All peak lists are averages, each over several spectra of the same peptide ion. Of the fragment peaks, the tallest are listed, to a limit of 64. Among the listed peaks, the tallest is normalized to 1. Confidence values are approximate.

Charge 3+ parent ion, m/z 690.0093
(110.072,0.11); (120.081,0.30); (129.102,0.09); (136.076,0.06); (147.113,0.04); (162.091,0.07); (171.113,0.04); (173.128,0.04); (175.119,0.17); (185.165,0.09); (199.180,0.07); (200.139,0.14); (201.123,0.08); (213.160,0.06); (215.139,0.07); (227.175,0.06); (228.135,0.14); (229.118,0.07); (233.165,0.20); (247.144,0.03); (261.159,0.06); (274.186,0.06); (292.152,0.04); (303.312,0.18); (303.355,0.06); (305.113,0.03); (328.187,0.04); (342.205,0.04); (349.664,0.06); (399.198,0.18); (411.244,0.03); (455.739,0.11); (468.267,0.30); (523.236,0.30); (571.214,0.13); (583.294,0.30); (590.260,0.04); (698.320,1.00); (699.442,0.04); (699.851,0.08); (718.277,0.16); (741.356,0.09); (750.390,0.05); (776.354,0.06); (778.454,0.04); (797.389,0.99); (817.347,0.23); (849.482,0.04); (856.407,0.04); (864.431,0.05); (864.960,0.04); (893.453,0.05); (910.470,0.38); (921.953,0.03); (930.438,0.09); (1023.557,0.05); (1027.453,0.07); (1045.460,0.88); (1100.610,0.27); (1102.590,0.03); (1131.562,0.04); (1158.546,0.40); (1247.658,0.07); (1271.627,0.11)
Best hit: [+42.0106]-FDEHFVLDILVDDGHVR
Confidence in the match: 99%
Modified residues: acetylation on the N-terminus | Elemental formula: C94H138N24O29 | Calculated mass: 2067.0062 Da | Intensity explained: 77% | Backbone bonds with an ion: 14 of 16 | Protein: Fumarate reductase flavoprotein subunit (frdA, P00363) | Residues: 153-169 | Order not shown by the fragments: F1-D2, E3-H4
Ion assignments: 175.12 = y1, 274.19 = y2, 411.24 = y3, 468.27 = y4, 583.29 = y5, 292.15 = y5++, 698.32 = y6, 349.66 = y6++, 797.39 = y7, 399.20 = y7++, 910.47 = y8, 455.74 = y8++, 1023.56 = y9, 305.11 = b2, 571.21 = b4, 718.28 = b5, 817.35 = b6, 930.44 = b7, 1045.46 = b8, 523.24 = b8++, 1158.55 = b9, 1271.63 = b10, 893.45 = y8-NH3, 1027.45 = b8-H2O, 162.09 = a1, 185.17 = int VL-CO, 199.18 = int IL-CO, 201.12 = int LD-CO, 213.16 = int VL, 227.18 = int IL, 229.12 = int LD, 247.14 = int FV, 328.19 = int VLD, 342.21 = int LDI, 110.07 = imm H, 120.08 = imm F

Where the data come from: Source species: Escherichia coli. Fragmented using HCD.